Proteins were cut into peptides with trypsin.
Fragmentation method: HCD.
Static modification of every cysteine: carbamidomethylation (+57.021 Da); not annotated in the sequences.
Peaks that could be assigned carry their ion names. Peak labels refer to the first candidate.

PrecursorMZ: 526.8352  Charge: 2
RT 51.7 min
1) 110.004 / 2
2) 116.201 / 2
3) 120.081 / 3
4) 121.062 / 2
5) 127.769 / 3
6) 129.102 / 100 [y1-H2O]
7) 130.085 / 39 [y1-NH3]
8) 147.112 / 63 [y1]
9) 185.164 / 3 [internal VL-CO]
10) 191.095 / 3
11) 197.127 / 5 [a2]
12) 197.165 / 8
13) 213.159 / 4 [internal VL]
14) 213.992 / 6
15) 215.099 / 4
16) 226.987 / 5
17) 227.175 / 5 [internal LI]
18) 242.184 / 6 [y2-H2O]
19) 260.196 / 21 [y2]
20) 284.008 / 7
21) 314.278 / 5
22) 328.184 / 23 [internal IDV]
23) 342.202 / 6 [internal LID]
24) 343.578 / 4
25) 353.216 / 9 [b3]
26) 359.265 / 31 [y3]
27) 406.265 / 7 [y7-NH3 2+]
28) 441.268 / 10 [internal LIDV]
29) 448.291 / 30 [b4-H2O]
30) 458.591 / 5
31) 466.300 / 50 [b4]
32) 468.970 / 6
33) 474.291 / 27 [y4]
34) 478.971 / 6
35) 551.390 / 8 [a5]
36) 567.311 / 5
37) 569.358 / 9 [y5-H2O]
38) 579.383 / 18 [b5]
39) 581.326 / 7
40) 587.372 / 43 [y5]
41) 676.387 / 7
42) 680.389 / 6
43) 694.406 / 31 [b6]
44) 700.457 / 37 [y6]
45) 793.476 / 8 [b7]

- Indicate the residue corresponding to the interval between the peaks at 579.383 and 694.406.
  Gap of 115.023 observed, consistent with residue mass 115.027 for aspartate (D).

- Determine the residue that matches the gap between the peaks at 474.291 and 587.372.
  Difference 113.081, in line with leucine or isoleucine (L/I) (residue mass 113.084).

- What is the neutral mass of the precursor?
  A neutral mass of 1051.656 Da follows from (m/z − 1.00728) × 2.

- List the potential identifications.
  (pyro)-QLKLIDVLK - firm, 99%

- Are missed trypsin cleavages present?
  Uncut after K3; total 1.

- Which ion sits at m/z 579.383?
  mz=579.383; ion=b5; description=the first 5 residues (QLKLI), charge 1+